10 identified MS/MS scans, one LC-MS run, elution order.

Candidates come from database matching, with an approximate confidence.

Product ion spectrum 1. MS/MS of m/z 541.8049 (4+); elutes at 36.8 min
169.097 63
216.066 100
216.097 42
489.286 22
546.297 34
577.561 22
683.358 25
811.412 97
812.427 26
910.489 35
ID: IAPALKDGKNVFVGAHGNSIR - 90%
Modified residues: none
Precursor mass error: -0.4 ppm
Protein: 2,3-bisphosphoglycerate-dependent phosphoglycerate mutase (gpmA, P59161)
Species: Streptococcus mutans
Residues the ladder does not order: I1-F12, G14-A15, N18-R21
Annotation: 489.286: y4; 546.297: y5; 683.358: y6; 811.412: y8; 910.489: y9; 169.097: internal AP

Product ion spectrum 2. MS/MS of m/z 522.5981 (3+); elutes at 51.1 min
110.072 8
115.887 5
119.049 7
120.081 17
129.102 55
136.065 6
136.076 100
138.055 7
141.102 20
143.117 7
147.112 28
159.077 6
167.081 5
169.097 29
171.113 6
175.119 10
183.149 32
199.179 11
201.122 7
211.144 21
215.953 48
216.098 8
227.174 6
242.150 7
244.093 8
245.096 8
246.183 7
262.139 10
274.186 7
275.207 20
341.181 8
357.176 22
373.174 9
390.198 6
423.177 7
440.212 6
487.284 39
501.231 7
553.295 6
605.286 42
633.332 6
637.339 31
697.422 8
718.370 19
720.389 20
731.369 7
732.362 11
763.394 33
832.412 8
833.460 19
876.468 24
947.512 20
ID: IQDLTYNLSQQDK - 99%
Modified residues: none
Precursor mass error: -0.5 ppm
Protein: Tyrosine--tRNA ligase (tyrS, Q8DS44)
Species: Streptococcus mutans
Residues the ladder does not order: I1-Q2, L4-Y6, S9-Q10
Annotation: 147.112: y1; 262.139: y2; 390.198: y3; 605.286: y5; 718.370: y6; 832.412: y7; 242.150: b2; 357.176: b3; 129.102: y1-H2O; 373.174: y3-NH3; 501.231: y4-NH3; 553.295: b5-H2O; 136.076: Imm-Y

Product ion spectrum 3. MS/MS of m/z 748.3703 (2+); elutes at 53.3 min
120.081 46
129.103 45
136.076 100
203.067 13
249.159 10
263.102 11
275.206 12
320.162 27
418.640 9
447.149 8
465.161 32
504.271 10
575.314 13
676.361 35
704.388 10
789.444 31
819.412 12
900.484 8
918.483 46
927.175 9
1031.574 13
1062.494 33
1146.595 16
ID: DSFDIELTAGGDKK - 99%
Modified residues: none
Precursor mass error: +3.9 ppm
Protein: Large ribosomal subunit protein bL12 (rplL, Q8DUG9)
Species: Streptococcus mutans
Residues the ladder does not order: D1-S2, G10-D12
Annotation: 275.206: y2; 504.271: y5; 575.314: y6; 676.361: y7; 789.444: y8; 918.483: y9; 1031.574: y10; 1146.595: y11; 203.067: b2; 465.161: b4; 129.103: y1-H2O; 900.484: y9-H2O; 447.149: b4-H2O; 263.102: internal FD; 120.081: Imm-F

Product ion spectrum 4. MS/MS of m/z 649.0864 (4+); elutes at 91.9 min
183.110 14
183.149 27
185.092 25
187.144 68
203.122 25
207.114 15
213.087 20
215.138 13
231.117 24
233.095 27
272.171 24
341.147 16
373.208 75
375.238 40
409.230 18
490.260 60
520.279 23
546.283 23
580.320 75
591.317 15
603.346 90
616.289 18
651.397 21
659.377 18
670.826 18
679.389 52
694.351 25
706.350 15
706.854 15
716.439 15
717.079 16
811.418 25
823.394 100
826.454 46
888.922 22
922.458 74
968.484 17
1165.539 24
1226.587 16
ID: KTEQELGGQFRPFEETLLDTVR - 90%
Modified residues: none
Precursor mass error: -0.7 ppm
Protein: SDR family oxidoreductase (IGS65_005950, A0AAX1K1G2)
Species: Streptococcus mutans
Residues the ladder does not order: K1-E5, L6-E15, T20-R22
Annotation: 375.238: y3; 490.260: y4; 603.346: y5; 716.439: y6; 616.289: b5; 888.922: b15^2+
Apparently also in the isolation window: EMTLNDGHTFVALDQVEDEFKR, charge 4, m/z 649.31; its peaks: 694.351: y5; 823.394: y6; 922.458: y7; 1165.539: y9

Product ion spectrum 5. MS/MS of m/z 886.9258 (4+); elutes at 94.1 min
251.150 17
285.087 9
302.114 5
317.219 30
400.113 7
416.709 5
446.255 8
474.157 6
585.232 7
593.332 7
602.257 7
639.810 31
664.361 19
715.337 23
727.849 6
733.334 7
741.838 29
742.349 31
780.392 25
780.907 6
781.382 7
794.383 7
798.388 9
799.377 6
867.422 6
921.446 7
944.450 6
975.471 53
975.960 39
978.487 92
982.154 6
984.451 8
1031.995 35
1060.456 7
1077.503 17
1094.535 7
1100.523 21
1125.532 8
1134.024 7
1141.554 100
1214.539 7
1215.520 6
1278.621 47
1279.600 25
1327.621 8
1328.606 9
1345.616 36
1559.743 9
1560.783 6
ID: WDDGKLTEDATLHISESSPALHYGQEAFEGLK - 99%
Modified residues: none
Precursor mass error: -1.5 ppm
Protein: Branched-chain-amino-acid aminotransferase (IGS65_002285, A0AAX1K3V3)
Species: Streptococcus mutans
Residues the ladder does not order: W1-D2, D3-G4, T7-D9, A10-L12, S15-E16, P19-A20, G24-E26, G30-K32
Annotation: 317.219: y3; 446.255: y4; 593.332: y5; 664.361: y6; 978.487: y9; 1141.554: y10; 1278.621: y11; 639.810: y11^2+; 780.392: y14^2+; 867.422: y16^2+; 975.471: y18^2+; 1031.995: y19^2+; 1100.523: y20^2+; 302.114: b2; 474.157: b4; 602.257: b5; 715.337: b6; 1060.456: b9; 1345.616: b12; 741.838: b13^2+; 798.388: b14^2+; 1077.503: b20^2+; 1134.024: b21^2+; 585.232: b5-NH3; 799.377: b7-NH3; 1214.539: b11-H2O; 1215.520: b11-NH3; 1327.621: b12-H2O; 1328.606: b12-NH3; 733.334: b13-NH3^2+; 984.451: b18-H2O^2+; 1125.532: b21-NH3^2+; 251.150: internal LH

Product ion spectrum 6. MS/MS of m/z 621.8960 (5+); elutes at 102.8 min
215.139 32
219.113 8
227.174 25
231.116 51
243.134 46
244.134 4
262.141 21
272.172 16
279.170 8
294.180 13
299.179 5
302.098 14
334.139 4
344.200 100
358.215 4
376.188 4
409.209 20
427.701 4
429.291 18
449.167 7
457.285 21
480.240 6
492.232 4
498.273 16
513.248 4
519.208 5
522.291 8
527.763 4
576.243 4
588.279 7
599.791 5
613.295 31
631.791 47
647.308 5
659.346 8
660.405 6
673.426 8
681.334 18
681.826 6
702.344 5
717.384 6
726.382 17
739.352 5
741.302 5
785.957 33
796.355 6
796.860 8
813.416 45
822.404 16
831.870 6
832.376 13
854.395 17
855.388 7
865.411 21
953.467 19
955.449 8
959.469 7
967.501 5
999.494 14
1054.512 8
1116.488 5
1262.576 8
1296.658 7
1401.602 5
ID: IETPTLEHFEVFADDVSSEHYHLFDK - 99%
Modified residues: none
Precursor mass error: +1.1 ppm
Protein: ATP phosphoribosyltransferase regulatory subunit (hisZ, Q8DTQ5)
Species: Streptococcus mutans
Residues the ladder does not order: I1-E2, T3-T5, L6-V11, S18-E19, D25-K26
Annotation: 262.141: y2; 409.209: y3; 522.291: y4; 659.346: y5; 822.404: y6; 959.469: y7; 480.240: y7^2+; 588.279: y9^2+; 1262.576: y10; 631.791: y10^2+; 681.334: y11^2+; 796.355: y13^2+; 831.870: y14^2+; 855.388: y21^3+; 243.134: b2; 1296.658: b11; 244.134: y2-H2O; 215.139: a2; 302.098: internal ADD; 334.139: internal FAD; 376.188: internal FEV; 449.167: internal FADD; 513.248: internal HFEV; 796.860: y13^2+ 13C
Apparently also in the isolation window: AFKPEEYWSIDGFFK, charge 3, m/z 621.97; its peaks: 219.113: b2; 294.180: y2; 498.273: y4; 613.295: y5; 702.344: b6; 726.382: y6; 813.416: y7; 865.411: b7; 999.494: y8

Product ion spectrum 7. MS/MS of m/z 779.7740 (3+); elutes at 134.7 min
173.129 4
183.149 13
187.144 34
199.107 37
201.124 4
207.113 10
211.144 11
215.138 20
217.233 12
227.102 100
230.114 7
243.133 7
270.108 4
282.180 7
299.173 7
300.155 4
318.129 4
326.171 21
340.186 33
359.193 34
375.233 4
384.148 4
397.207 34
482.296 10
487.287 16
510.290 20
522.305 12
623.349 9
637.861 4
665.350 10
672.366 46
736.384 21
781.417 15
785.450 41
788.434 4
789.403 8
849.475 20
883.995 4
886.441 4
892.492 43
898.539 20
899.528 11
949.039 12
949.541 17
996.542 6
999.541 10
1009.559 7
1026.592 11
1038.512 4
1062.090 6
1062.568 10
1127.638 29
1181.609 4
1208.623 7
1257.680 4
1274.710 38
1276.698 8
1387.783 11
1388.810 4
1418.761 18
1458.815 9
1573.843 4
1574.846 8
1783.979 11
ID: LTPELPLDAIFTQILGQKPDK - 99%
Modified residues: none
Precursor mass error: +0.4 ppm
Residues the ladder does not order: L1-T2, P3-E4, P6-L7, G16-Q17, P19-K21
Annotation: 359.193: y3; 487.287: y4; 672.366: y6; 785.450: y7; 898.539: y8; 1026.592: y9; 1127.638: y10; 1274.710: y11; 637.861: y11^2+; 1387.783: y12; 1458.815: y13; 1573.843: y14; 1783.979: y16; 892.492: y16^2+; 949.039: y17^2+; 1062.090: y19^2+; 215.138: b2; 299.173: y5-H2O^2+; 1009.559: y9-NH3; 1257.680: y11-NH3; 883.995: y16-NH3^2+; 187.144: a2; 183.149: internal LP-CO; 199.107: internal TP; 211.144: internal LP; 227.102: internal PE; 230.114: internal TQ; 243.133: internal EL; 300.155: internal LDA; 326.171: internal PLD; 340.186: internal PEL; 397.207: internal PLDA; 510.290: internal PLDAI; 665.350: internal PELPLD; 949.541: y17^2+ 13C

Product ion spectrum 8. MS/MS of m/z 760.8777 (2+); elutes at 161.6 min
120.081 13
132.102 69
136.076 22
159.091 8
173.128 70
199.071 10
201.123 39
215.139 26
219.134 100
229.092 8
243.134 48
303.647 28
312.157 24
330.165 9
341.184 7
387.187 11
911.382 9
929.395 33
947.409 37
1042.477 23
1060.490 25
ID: TGLDTSWDAILESL - 90%
Modified residues: none
Precursor mass error: +0.2 ppm
Protein: Probable GTP-binding protein EngB (engB, Q8DUH9)
Species: Streptococcus mutans
Residues the ladder does not order: T1-D4, T5-A9, L11-E12
Annotation: 132.102: y1; 219.134: y2; 387.187: b4; 947.409: b9; 1060.490: b10; 201.123: y2-H2O; 330.165: y3-H2O; 929.395: b9-H2O; 1042.477: b10-H2O; 215.139: internal LE-CO; 243.134: internal LE; 159.091: Imm-W

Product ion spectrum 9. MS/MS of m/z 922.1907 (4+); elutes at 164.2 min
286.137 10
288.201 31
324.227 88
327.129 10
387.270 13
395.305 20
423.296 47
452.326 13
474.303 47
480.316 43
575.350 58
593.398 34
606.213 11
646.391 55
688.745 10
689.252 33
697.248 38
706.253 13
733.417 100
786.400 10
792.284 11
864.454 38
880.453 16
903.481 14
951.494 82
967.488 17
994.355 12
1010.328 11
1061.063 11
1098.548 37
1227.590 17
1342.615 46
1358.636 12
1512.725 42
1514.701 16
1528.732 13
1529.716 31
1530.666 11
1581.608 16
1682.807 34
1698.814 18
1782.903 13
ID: WAGMC[Carbamidomethyl]GEM[Oxidation]AGDQTAVPLLVGIGLDEFSMSATSVLR - 85% / WAGM[Oxidation]C[Carbamidomethyl]GEMAGDQTAVPLLVGIGLDEFSMSATSVLR - 5%
Modified residues: carbamidomethylation on C5 and oxidation on M8
Precursor mass error: +1.1 ppm
Protein: Phosphoenolpyruvate-protein phosphotransferase (ptsI, P45595)
Species: Streptococcus mutans
Residues the ladder does not order: W1-C5, G6-E7, M8-V15, P16-I21, G22-L23, L34-R35
Annotation under the best match: 288.201: y2; 387.270: y3; 474.303: y4; 575.350: y5; 646.391: y6; 733.417: y7; 864.454: y8; 951.494: y9; 1098.548: y10; 1227.590: y11; 1342.615: y12; 1512.725: y14; 606.213: b5; 792.284: b7; 1581.608: b15; 286.137: internal GLD; 324.227: internal PLL; 423.296: internal VPLL; 480.316: internal PLLVG; 593.398: internal PLLVGI

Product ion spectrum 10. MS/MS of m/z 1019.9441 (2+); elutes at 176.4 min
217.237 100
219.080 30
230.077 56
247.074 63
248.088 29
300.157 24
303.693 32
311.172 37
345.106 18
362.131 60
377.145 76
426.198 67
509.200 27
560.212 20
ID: DMAQNPVNDFVADLFGGDN - 90%
Modified residues: none
Precursor mass error: -0.1 ppm
Protein: ABC-type quaternary amine transporter (IGS65_002770, A0AAX1K4H2)
Species: Streptococcus mutans
Residues the ladder does not order: D1-M2, A3-N5, P6-L14, D18-N19
Annotation: 248.088: y2; 362.131: y4; 509.200: y5; 247.074: b2; 560.212: b5; 230.077: y2-H2O; 345.106: y4-NH3; 219.080: a2; 300.157: internal ADL; 311.172: internal NPV; 377.145: internal NDF; 426.198: internal PVND

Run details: This one is from Streptococcus mutans serotype C. Recorded for this sample: material: cytoplasmic membrane; medium: Terleckyj defined medium; genotype: srtA deletion. Enzymatic digestion was performed using trypsin. What were the spectra measured on? Q Exactive HF.